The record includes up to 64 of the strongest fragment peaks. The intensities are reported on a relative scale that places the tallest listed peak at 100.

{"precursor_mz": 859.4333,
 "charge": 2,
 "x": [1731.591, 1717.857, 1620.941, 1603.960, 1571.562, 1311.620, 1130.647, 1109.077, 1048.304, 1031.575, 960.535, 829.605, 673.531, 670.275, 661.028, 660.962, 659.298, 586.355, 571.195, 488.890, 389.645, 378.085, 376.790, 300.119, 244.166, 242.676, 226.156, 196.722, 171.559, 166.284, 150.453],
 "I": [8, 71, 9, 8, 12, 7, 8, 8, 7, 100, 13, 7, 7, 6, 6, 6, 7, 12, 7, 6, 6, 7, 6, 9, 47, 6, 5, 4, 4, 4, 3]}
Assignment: SPDSSNVASSTVGTALPK (90%)
Molecular formula: C71H120N20O29
Calculated monoisotopic mass: 1716.8530 Da
Mass error: -0.6 ppm
Share of listed intensity explained: 65%
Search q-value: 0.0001
Order not fixed by the main ion series: S1-D3, S4-N6, S9-V12, G13-L16, P17-K18
Fragment ions: 226.16 = y2-H2O+; 244.17 = y2+; 300.12 = b3+; 571.20 = b6-NH3+; 586.36 = y6+; 960.54 = y10+; 1031.58 = y11+; 1130.65 = y12+; 1717.86 = prec+

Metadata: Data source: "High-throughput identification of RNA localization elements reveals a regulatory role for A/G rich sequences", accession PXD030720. The analysed material came from Mus musculus. Sample details: material: RNA pull-down eluate from differentiated neuronal cell lysate; extract: desthiobiotinylated RNA affinity purification. Cleaved with trypsin. Measured on Q Exactive HF. Fragments with a clear isotope pattern were recalculated as singly charged ions.